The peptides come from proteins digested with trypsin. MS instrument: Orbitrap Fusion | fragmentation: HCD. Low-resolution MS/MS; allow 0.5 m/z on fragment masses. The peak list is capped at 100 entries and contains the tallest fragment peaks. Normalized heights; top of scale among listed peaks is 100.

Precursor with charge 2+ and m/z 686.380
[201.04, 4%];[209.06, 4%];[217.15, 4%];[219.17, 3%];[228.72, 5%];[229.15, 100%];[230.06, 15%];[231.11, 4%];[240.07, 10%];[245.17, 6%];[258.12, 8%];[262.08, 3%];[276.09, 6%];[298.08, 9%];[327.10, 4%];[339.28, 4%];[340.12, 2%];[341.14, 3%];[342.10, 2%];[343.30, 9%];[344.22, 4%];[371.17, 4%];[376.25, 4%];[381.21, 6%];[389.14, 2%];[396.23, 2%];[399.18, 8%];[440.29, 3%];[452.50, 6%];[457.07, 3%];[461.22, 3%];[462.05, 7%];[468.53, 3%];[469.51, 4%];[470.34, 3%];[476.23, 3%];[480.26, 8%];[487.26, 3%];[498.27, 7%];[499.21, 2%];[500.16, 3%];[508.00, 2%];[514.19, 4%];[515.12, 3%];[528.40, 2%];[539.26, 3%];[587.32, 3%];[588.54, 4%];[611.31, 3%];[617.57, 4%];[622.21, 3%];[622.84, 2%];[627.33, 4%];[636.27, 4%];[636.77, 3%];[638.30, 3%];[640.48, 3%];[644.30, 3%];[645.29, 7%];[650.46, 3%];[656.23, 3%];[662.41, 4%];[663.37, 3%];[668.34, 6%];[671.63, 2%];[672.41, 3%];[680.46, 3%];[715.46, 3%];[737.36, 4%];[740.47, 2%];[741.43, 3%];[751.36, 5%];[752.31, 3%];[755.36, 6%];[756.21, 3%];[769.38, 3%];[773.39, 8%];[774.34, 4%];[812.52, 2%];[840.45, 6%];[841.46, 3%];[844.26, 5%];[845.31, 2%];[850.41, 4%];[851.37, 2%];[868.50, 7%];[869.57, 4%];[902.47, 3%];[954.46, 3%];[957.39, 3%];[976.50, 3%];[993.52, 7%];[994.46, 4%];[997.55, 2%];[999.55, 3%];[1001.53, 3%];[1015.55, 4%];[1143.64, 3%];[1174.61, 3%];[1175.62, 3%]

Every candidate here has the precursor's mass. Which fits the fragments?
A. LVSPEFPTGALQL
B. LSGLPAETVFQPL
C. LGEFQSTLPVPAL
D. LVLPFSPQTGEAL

B (LSGLPAETVFQPL). Matched b and y ions by option: 1 for A, 12 for B, 2 for C and 2 for D.

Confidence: 0.99
Peak identities: 229.15 [y2]; 1001.53 [y9]; 201.04 [b2]; 258.12 [b3]; 371.17 [b4]; 539.26 [b6]; 668.34 [b7]; 769.38 [b8]; 868.50 [b9]; 1015.55 [b10]; 1143.64 [b11]; 487.26 [y4-NH3]; 240.07 [b3-H2O]; 751.36 [b8-H2O]; 850.41 [b9-H2O]; 997.55 [b10-H2O]; 343.30 [a4]; 440.29 [a5]; 752.31 [b8-H2O iso1]; 851.37 [b9-H2O iso1]; 869.57 [b9 iso1]